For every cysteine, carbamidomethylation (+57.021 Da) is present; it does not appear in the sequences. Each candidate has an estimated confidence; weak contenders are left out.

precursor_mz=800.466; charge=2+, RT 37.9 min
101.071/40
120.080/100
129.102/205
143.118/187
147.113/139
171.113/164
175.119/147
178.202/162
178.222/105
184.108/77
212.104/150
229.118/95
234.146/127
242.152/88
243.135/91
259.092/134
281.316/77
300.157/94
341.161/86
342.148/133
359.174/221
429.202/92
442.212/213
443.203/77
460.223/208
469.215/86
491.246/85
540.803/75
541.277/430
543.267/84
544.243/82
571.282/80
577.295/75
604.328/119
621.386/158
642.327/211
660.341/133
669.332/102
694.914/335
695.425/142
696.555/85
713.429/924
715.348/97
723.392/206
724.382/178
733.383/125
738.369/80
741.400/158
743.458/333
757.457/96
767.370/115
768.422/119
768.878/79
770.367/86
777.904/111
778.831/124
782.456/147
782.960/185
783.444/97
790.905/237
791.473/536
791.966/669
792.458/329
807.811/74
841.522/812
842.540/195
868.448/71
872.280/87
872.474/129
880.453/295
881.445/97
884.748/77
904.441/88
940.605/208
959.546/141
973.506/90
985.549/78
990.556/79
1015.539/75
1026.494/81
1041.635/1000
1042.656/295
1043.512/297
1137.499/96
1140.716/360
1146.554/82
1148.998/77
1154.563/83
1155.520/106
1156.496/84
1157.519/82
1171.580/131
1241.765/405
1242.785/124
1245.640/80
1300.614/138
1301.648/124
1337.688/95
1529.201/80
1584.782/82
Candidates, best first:
  NPFTVTVKPASLVAR - very high
Modifications: none | Chemical formula: C73H122N20O20 | Share of listed intensity explained: 50% | Observed mass: 1598.917 Da | Residues whose order the peaks leave open: P9-A14
Marked peaks: 120.080 = Imm-F, 143.118 = internal VA-CO, 171.113 = internal VA, 175.119 = y(1), 184.108 = a(2), 212.104 = b(2), 341.161 = b(3)-H2O, 342.148 = b(3)-NH3, 359.174 = b(3), 442.212 = b(4)-H2O, 443.203 = b(4)-NH3, 460.223 = b(4), 541.277 = b(5)-H2O, 621.386 = y(12)²⁺, 642.327 = b(6)-H2O, 660.341 = b(6), 694.914 = y(13)²⁺, 695.425 = y(7)-H2O, 713.429 = y(7), 741.400 = b(7)-H2O, 743.458 = y(14)²⁺, 791.473 = prec-H2O²⁺, 791.966 = prec-NH3²⁺, 841.522 = y(8), 940.605 = y(9), 1041.635 = y(10), 1140.716 = y(11), 1241.765 = y(12)

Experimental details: Experimental condition: run type: standard. Peptides were fragmented with HCD. Material: synthetic peptides.